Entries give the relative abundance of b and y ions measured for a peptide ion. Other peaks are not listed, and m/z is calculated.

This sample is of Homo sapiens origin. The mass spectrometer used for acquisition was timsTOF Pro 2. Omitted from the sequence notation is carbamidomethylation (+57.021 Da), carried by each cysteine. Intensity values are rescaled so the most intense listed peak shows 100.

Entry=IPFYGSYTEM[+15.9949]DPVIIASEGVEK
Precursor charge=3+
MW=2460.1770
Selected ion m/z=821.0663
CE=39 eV
Peak m/z	rel_int	Ion
358.21	55.58	b3
432.25	39.62	y4
521.28	68.14	b4
561.29	77.79	y5
571.33	95.20	y11++
648.32	100.00	y6
665.33	94.68	b6
702.36	79.25	y13++
719.36	74.87	y7
828.39	49.77	b7
832.44	57.04	y8
929.44	43.98	b8
945.53	78.26	y9
1044.59	44.94	y10
1058.48	77.32	b9
1141.65	47.34	y11
1205.52	52.19	b10
1320.55	55.06	b11
1516.67	39.62	b13

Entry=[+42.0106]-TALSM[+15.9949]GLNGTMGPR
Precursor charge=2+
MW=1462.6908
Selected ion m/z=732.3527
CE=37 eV
Peak m/z	rel_int	Ion
272.17	29.13	y2
415.22	22.46	b4
732.35	44.92	y7
732.36	100.00	b7
903.42	17.91	b9
1136.52	14.27	y11

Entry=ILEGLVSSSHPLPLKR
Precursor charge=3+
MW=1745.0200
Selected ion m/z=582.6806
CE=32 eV
Peak m/z	rel_int	Ion
227.18	22.18	b2
356.22	37.08	b3
362.25	28.59	y6++
413.24	24.95	b4
430.78	42.46	y7++
513.35	32.59	y4
526.32	24.95	b5
561.32	27.22	y10++
610.86	45.24	y11++
667.40	20.97	y12++
695.91	78.66	y13++
712.42	8.49	b7
723.49	19.58	y6
760.43	100.00	y14++
799.46	23.91	b8
816.98	31.37	y15++
860.55	19.07	y7
947.58	9.01	y8
1034.61	22.71	y9
1121.64	28.76	y10

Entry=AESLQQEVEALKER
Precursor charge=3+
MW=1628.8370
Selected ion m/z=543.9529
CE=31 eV
Peak m/z	rel_int	Ion
288.12	40.48	b3
304.16	13.49	y2
373.21	56.05	y6++
422.75	47.07	y7++
432.26	100.00	y3
487.27	28.71	y8++
529.26	41.87	b5
545.34	35.99	y4
551.30	39.11	y9++
615.33	87.89	y10++
616.38	24.91	y5
663.85	43.95	b12++
671.87	39.45	y11++
715.39	51.56	y12++
745.42	12.11	y6
779.91	37.04	y13++
786.36	48.78	b7
844.49	39.79	y7
885.43	34.25	b8
973.53	65.38	y8
1101.59	31.15	y9

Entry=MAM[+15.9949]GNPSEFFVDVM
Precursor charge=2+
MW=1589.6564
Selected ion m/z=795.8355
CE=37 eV
Peak m/z	rel_int	Ion
249.13	87.30	y2
463.22	70.36	y4
521.18	47.61	b5
618.24	89.40	b6
705.27	68.80	b7
757.36	67.19	y6
834.31	100.00	b8
981.38	42.85	b9
1128.45	11.11	b10
1342.54	19.04	b12

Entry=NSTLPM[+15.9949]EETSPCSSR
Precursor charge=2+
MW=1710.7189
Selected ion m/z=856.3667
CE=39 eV
Peak m/z	rel_int	Ion
303.13	95.51	b3
416.21	100.00	b4
606.27	70.17	y5
693.30	59.72	y6
794.35	67.92	y7
1052.43	54.49	y9
1296.52	49.24	y11

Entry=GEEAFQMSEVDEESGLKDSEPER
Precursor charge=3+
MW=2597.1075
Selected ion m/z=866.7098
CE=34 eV
Peak m/z	rel_int	Ion
316.11	52.29	b3
387.15	43.85	b4
401.21	55.37	y3
534.22	63.09	b5
617.29	47.68	y5
662.28	86.13	b6
688.32	48.07	y12++
732.32	82.71	y6
793.32	26.93	b7
795.37	100.00	y14++
859.89	48.07	y15++
903.41	51.90	y16++
991.42	58.06	b18++
1030.52	28.86	y9
1032.95	53.08	y18++
1099.46	33.08	b20++
1106.49	71.14	y19++
1117.55	54.25	y10
1142.01	58.45	y20++
1206.53	34.62	y21++
1246.59	37.30	y11

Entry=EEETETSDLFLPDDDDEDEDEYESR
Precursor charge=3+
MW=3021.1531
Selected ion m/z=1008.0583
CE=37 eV
Peak m/z	rel_int	Ion
388.14	33.64	b3
391.19	22.42	y3
618.23	47.19	b5
683.30	32.71	y5
701.25	26.39	y11++
719.27	21.96	b6
758.76	43.46	y12++
798.33	34.35	y6
806.31	29.91	b7
864.80	100.00	y14++
921.33	32.93	b8
921.35	31.54	y15++
927.37	24.06	y7
994.88	44.17	y16++
1034.42	16.36	b9
1042.40	24.06	y8
1108.93	21.96	y18++
1181.48	17.99	b10
1202.97	44.38	y20++
1294.57	25.24	b11
1516.52	21.26	y12

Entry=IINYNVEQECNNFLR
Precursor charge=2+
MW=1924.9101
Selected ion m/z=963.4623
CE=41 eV
Peak m/z	rel_int	Ion
341.22	90.62	b3
435.27	36.84	y3
504.28	100.00	b4
549.31	82.47	y4
618.32	76.61	b5
663.36	45.61	y5
717.39	49.71	b6
823.39	78.37	y6
846.44	46.19	b7
952.43	57.91	y7
1080.49	31.01	y8
1209.53	54.98	y9

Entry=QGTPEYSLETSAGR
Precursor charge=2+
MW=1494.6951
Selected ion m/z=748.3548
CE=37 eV
Peak m/z	rel_int	Ion
287.14	100.00	b3
390.21	81.74	y4
491.26	64.01	y5
620.30	54.30	y6
733.38	98.88	y7
763.33	48.56	b7
820.42	63.43	y8
983.48	46.29	y9
1112.52	43.43	y10
1209.57	62.30	y11